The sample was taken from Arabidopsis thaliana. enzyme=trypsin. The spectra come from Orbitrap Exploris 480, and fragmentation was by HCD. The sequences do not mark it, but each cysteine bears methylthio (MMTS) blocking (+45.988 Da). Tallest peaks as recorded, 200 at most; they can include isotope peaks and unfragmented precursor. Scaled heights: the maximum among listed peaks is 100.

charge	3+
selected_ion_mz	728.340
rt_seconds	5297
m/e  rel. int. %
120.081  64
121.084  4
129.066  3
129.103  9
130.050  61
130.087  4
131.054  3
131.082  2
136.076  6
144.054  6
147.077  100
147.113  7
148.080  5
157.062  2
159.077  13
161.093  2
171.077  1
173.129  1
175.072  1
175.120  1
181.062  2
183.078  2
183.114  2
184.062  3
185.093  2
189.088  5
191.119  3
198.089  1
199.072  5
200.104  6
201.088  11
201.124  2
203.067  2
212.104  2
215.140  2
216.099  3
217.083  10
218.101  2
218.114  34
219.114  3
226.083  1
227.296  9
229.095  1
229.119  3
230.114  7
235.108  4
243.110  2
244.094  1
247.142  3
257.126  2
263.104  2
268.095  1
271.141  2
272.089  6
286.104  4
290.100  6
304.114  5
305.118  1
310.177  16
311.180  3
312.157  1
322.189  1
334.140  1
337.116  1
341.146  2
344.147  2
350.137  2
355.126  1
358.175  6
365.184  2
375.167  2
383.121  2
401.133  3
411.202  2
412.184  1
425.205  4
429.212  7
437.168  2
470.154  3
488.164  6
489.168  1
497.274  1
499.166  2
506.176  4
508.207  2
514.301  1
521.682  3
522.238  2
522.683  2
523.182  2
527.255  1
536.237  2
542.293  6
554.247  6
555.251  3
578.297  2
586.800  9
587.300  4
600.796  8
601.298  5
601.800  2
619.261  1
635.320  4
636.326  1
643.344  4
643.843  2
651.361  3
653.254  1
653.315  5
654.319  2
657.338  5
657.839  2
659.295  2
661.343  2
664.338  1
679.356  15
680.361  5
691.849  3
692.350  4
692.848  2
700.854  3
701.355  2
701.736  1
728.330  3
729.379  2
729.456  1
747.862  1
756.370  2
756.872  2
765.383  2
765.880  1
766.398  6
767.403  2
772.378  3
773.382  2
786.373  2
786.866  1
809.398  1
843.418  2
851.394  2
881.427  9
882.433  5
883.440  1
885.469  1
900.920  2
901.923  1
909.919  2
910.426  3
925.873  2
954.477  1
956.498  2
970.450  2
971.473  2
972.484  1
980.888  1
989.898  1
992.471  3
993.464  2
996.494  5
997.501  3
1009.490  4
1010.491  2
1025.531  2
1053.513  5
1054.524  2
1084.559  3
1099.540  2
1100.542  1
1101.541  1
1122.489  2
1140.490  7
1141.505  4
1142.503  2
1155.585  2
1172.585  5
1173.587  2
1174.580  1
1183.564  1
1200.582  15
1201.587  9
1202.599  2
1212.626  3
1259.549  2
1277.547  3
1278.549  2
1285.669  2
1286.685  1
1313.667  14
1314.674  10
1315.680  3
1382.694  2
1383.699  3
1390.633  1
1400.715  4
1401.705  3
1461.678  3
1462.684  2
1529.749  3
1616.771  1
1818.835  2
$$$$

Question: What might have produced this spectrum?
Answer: TGAQAIHPGYGFLSESSDFAQ
Estimated confidence: 99%

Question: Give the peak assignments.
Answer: 120.081 immonium F, 121.084 immonium F isotope, 129.066 y1-H2O+, 130.050 y1-NH3+, 131.054 y1-NH3+ isotope, 131.082 a2+, 136.076 immonium Y, 147.077 y1+, 148.080 y1+ isotope, 157.062 int. SS-H2O, 159.077 b2+, 173.129 int. LS-CO, 175.072 int. SS, 183.114 int. LS-H2O, 189.088 int. SE-CO, 191.119 int. FA-CO, 199.072 int. SE-H2O, 200.104 y2-H2O+, 201.088 y2-NH3+, 201.124 int. LS, 203.067 int. SD, 212.104 b3-H2O+, 217.083 int. SE, 218.114 y2+, 219.114 int. FA, 230.114 b3+, 235.108 int. DF-CO, 257.126 int. GAQ, 263.104 int. DF, 271.141 int. AQA, 272.089 int. SSD-H2O, 286.104 int. SES-H2O, 290.100 int. SSD, 304.114 int. SES, 305.118 int. SES isotope, 322.189 int. AIH, 334.140 int. DFA, 341.146 b4-NH3+, 350.137 int. SDF, 358.175 b4+, 365.184 y3+, 375.167 int. PGYG, 411.202 b5-H2O+, 412.184 b5-NH3+, 429.212 b5+, 437.168 int. SSDF, 514.301 a6+, 522.238 int. PGYGF, 542.293 b6+, 600.796 b12++, 601.298 b12++ isotope, 601.800 b12++ 2nd isotope, 635.320 int. PGYGFL, 636.326 int. PGYGFL isotope, 651.361 a7+, 657.338 b13++, 657.839 b13++ isotope, 661.343 b7-H2O+, 679.356 b7+, 680.361 b7+ isotope, 691.849 b14-H2O++, 692.350 b14-H2O++ isotope, 692.848 b14-H2O++ 2nd isotope, 700.854 b14++, 701.355 b14++ isotope, 756.370 b15-H2O++, 756.872 b15-H2O++ isotope, 765.383 b15++, 765.880 b15++ isotope, 900.920 b18-H2O++, 909.919 b18++, 910.426 b18++ isotope, 996.494 b10+, 997.501 b10+ isotope, 1053.513 b11+, 1054.524 b11+ isotope, 1172.585 a12+, 1173.587 a12+ isotope, 1174.580 a12+ 2nd isotope, 1183.564 b12-NH3+, 1200.582 b12+, 1201.587 b12+ isotope, 1202.599 b12+ 2nd isotope, 1285.669 a13+, 1313.667 b13+, 1314.674 b13+ isotope, 1315.680 b13+ 2nd isotope, 1382.694 b14-H2O+, 1383.699 b14-H2O+ isotope, 1529.749 b15+, 1616.771 b16+, 1818.835 b18+